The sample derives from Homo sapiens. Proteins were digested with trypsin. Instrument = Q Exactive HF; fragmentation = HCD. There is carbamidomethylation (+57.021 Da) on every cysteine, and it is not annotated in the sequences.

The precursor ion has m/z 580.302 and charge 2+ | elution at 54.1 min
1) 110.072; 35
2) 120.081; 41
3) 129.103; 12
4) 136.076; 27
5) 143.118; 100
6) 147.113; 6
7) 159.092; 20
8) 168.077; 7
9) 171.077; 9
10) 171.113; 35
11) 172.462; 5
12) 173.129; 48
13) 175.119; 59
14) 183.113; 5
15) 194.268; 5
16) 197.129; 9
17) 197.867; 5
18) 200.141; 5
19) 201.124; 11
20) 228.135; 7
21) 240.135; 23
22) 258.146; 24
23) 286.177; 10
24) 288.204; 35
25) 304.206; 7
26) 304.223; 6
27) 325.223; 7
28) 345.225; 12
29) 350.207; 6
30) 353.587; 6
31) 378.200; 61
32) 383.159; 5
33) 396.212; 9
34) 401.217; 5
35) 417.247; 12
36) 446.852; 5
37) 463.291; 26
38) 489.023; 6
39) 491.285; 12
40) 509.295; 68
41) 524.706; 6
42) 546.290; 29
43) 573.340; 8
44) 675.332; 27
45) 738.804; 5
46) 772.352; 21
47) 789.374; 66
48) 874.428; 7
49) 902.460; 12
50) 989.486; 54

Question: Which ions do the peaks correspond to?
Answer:
  143.118 a2
  171.113 b2
  173.129 LS-CO internal
  175.119 y1
  183.113 LS-H2O internal
  200.141 LN-CO internal
  201.124 LS internal
  228.135 LN internal
  240.135 b3-H2O
  258.146 b3
  288.204 y2
  417.247 y3
  546.290 y4
  675.332 y5
  772.352 y6-NH3
  789.374 y6
  902.460 y7
  989.486 y8

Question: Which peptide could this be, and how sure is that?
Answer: {"GLSLNEEEIR": "almost certain"}